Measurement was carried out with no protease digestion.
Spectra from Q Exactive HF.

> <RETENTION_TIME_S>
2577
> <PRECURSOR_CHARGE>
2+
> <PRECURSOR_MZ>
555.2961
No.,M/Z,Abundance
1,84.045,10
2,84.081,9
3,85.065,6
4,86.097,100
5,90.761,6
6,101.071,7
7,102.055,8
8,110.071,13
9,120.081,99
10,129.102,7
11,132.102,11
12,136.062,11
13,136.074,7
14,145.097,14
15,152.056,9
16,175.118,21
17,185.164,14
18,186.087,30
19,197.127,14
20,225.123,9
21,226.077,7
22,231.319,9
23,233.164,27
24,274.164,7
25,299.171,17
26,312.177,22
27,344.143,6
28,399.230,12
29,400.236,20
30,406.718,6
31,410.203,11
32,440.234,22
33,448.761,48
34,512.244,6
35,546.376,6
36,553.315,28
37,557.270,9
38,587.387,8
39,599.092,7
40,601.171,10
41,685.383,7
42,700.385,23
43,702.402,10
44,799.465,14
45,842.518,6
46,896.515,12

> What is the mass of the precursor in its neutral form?
The neutral mass is 1108.578 Da, from (m/z − 1.00728) × 2.

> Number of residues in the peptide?
Residue count: 9.

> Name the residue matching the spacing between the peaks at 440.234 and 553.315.
The residue matching the gap of 113.081 is leucine or isoleucine (L/I), residue mass 113.084.

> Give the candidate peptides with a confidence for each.
(pyro)-QLGQFLQHR 99%

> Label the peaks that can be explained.
a1 (84.045), imm L/I (86.097), imm Q (101.071), imm H (110.071), imm F (120.081), y1 (175.118), internal GQ (186.087), a2 (197.127), b2 (225.123), internal LGQ (299.171), y2 (312.177), b4 (410.203), y3 (440.234), y4 (553.315), b5 (557.270), y5 (700.385)

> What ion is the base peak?
Assignment for m/z 86.097: imm L/I, i.e. the immonium ion of leucine or isoleucine.

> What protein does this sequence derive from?
AP-2 complex subunit alpha-1 (AP2A1, O95782), residues 333 to 341 (not unique: other genes encoding it, 1).

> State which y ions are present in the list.
y1, y2, y3, y4 and y5.

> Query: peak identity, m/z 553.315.
Peak m/z 553.315 -> y4: the last 4 residues (LQHR), charge 1+.